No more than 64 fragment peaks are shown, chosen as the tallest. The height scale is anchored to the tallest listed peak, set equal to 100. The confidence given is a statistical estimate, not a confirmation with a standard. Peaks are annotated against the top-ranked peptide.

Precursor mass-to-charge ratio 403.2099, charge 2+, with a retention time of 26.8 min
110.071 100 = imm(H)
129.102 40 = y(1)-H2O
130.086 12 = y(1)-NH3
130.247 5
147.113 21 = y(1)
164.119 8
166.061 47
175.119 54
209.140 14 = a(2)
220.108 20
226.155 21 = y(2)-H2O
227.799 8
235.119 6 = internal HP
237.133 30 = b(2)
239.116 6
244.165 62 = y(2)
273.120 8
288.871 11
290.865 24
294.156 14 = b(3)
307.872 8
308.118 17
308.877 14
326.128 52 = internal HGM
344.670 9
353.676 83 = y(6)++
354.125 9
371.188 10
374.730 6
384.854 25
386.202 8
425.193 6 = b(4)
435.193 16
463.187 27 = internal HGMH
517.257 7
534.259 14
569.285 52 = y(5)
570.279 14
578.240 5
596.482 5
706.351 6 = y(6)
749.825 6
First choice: VHGMHPK (prob. 99%)
Formula: C35H56N12O8S; Calculated mass: 804.4065 Da; Mass error: -1.5 ppm; Matched intensity: 60%; Backbone bonds with an ion: 6 of 6; Source protein: Zinc finger MYND domain-containing protein 11 (Zmynd11, Q8R5C8); Protein positions: 44-50

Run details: Material from Mus musculus was analysed. The digesting enzyme was trypsin. The mass spectrometer used was Orbitrap Exploris 480, with HCD as the fragmentation method.